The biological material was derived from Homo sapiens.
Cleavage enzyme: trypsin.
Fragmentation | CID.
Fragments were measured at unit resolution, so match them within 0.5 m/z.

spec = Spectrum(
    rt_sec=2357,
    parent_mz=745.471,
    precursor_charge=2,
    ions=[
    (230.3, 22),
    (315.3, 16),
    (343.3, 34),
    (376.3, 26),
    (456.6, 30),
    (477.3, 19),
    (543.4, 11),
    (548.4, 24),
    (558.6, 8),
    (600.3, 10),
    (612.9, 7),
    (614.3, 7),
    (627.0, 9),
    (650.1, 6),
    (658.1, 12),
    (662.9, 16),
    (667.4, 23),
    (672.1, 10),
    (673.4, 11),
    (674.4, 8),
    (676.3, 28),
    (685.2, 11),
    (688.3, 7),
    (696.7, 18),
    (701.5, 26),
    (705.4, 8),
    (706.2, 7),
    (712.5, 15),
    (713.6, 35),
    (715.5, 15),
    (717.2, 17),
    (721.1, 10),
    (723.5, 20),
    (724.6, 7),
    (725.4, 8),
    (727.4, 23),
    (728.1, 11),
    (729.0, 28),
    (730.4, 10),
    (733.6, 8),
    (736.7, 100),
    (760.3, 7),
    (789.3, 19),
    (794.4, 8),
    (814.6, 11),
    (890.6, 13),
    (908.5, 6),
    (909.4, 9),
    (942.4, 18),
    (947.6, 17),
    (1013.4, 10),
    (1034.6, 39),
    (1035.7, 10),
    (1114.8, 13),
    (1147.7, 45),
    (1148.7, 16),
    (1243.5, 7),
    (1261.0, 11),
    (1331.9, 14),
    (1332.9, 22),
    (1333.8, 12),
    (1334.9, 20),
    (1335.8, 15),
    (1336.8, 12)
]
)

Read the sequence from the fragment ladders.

With m/z 745.471 and charge 2+, the precursor has a neutral mass of 1488.927 Da.

Stepping through the y ions from the C-terminus, beginning from water plus a proton (19.018):
y1 376.3: +357.3 = K(+229.16)
y2 477.3: +101.0 = T
y3 548.4: +71.1 = A
y4 676.3: +127.9 = Q
y6 890.6: +214.3 = a mass that would fit D + V, or L/I + T
y7 947.6: +57.0 = G
y8 1034.6: +87.0 = S
y9 1147.7: +113.1 = L/I
Remaining mass between the last y ion and MH+: 342.2 = L/I with the terminal +229.16

The b ladder begins at 1.007 (a proton) and is read from the N-terminus:
b1 343.3: +342.3 = L/I with the terminal +229.16
b3 543.4: +200.1 = a mass that would fit A + E, or L/I + S, or T + V
b4 600.3: +56.9 = G
b5 701.5: +101.2 = T
b6 814.6: +113.1 = L/I
b 1114.8: +300.2 = a mass that would fit H + Y, or N + W
How far from the last b ion to MH+ minus water? 357.1 = K(+229.16)

The peptide (tmt)-IISGTLQATK(tmt) is the match, with a theoretical mass of 1488.928 Da. The ladders do not distinguish L from I.

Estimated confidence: 99%
Peak annotations: {"y1": 376.3, "y2": 477.3, "y3": 548.4, "y4": 676.3, "y6": 890.6, "y7": 947.6, "y8": 1034.6, "y9": 1147.7, "b1": 343.3, "b3": 543.4, "b4": 600.3, "b5": 701.5, "b6": 814.6, "b9": 1114.8, "a1": 315.3, "a5": 673.4, "parent-H2O^2": 736.7, "y8 13C": 1035.7, "y9 13C": 1148.7}